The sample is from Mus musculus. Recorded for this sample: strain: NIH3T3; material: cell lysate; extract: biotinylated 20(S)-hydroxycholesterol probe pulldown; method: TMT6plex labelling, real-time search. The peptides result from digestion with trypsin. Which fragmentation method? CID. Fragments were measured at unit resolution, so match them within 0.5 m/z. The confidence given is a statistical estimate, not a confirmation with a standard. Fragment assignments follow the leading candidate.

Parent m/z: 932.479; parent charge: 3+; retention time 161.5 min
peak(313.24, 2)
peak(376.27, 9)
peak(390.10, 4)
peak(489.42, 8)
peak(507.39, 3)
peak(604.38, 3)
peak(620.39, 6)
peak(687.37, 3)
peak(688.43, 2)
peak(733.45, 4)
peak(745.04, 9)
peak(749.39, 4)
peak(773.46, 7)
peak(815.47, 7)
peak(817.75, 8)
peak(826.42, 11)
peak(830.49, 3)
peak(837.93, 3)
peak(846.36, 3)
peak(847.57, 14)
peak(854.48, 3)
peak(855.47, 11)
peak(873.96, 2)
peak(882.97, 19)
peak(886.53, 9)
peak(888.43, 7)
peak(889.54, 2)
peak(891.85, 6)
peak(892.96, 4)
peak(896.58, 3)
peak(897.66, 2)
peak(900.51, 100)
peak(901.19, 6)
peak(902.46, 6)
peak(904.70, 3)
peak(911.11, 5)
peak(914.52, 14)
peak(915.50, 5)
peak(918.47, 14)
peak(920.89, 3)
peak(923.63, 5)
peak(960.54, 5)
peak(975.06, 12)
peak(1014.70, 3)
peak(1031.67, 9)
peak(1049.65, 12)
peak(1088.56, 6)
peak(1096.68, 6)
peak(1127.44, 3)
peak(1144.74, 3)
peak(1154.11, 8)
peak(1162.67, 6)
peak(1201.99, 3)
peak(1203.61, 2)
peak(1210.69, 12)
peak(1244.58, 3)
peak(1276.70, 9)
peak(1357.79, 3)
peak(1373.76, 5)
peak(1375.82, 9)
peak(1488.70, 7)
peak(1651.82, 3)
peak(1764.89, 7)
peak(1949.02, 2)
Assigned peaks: 376.27 y1; 489.42 y2; 604.38 y3; 733.45 y4; 847.57 y5; 960.54 y6; 1031.67 y7; 1144.74 y8; 1088.56 b7; 1203.61 b8; 1373.76 b10; 687.37 b10++; 1488.70 b11; 745.04 b11++; 1651.82 b12; 826.42 b12++; 1764.89 b13; 882.97 b13++; 918.47 b14++; 1949.02 b15; 975.06 b15++; 1096.68 b17++; 1154.11 b18++; 1210.69 b19++; 830.49 y5-NH3; 1014.70 y7-NH3; 873.96 b13-H2O++
Rank 1: (+229.16)-GYEQFAYDGLDYIALNEDLK(+229.16) (0.99)
Chemical formula: C123[13C]8H193N25[15N]2O40
Monoisotopic mass: 2794.4107 Da
Bonds covered: 12 of 19
Measured neutral mass: 2794.415 Da
Order not fixed by the main ion series: G1-Y7, G9-L10